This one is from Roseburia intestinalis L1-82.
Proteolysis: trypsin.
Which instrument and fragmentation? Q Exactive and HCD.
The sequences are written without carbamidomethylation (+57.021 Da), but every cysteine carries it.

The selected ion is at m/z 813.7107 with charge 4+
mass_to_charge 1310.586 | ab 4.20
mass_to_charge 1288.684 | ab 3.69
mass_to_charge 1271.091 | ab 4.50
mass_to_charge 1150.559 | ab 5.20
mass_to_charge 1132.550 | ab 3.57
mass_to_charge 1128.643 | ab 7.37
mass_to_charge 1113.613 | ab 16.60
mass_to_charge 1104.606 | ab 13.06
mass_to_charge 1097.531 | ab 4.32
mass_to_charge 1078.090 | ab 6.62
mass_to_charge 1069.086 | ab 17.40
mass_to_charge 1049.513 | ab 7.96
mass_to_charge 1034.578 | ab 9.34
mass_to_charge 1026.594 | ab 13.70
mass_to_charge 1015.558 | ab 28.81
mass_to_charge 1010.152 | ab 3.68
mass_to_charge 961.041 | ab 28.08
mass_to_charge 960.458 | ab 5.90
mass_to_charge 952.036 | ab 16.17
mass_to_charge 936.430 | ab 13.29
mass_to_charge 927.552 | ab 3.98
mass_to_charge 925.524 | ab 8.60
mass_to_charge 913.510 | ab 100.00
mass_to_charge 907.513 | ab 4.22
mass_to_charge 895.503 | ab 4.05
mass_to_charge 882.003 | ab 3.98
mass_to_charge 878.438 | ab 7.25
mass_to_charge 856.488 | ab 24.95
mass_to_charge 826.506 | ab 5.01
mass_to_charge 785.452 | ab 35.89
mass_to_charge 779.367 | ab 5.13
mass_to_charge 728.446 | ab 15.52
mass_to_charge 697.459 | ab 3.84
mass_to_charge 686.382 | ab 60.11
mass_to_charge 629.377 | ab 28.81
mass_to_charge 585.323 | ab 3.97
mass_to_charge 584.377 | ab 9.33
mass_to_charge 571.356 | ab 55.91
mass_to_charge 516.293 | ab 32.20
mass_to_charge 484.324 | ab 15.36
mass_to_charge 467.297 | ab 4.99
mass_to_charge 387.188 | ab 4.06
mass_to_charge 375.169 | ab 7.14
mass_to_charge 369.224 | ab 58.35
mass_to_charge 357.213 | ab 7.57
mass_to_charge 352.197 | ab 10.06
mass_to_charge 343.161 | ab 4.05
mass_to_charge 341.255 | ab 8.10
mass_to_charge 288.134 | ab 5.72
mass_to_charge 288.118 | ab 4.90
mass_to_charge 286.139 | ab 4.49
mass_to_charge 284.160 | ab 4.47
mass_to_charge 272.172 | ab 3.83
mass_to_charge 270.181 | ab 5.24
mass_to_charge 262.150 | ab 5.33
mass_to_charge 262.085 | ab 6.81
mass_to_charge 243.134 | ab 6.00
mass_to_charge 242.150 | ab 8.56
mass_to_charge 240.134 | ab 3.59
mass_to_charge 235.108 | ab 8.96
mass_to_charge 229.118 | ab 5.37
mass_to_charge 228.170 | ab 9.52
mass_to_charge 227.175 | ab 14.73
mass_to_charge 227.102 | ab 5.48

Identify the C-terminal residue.
Arginine, written R.

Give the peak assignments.
484.324 → y4
571.356 → y5 +S
686.382 → y6 +D
785.452 → y7 +V
856.488 → y8 +A
913.510 → y9 +G
1026.594 → y10 +I
228.170 → b2 +VK
341.255 → b3 +I
584.377 → b6 +SGV
697.459 → b7 +L
826.506 → b8 +E
927.552 → b9 +T
882.003 → b18^2
925.524 → b19^2 +S
961.041 → b20^2 +A
1034.578 → b21^2 +F
1078.090 → b22^2 +S
1113.613 → b23^2 +A
895.503 → y9-H2O
467.297 → b5-H2O
952.036 → b20-H2O^2
1069.086 → b22-H2O^2
1104.606 → b23-H2O^2
235.108 → internal FS
242.150 → internal AIG
243.134 → internal LE
270.181 → internal GVL
284.160 → internal SPV
286.139 → internal AVD
343.161 → internal GAVD
357.213 → internal ISGV

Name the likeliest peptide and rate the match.
VKISGVLETITGLHIGGSSAFSAIGAVDSPVIR [very high]

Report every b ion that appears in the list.
b2, b3, b6, b7, b8, b9, b18, b19, b20, b21, b22 and b23.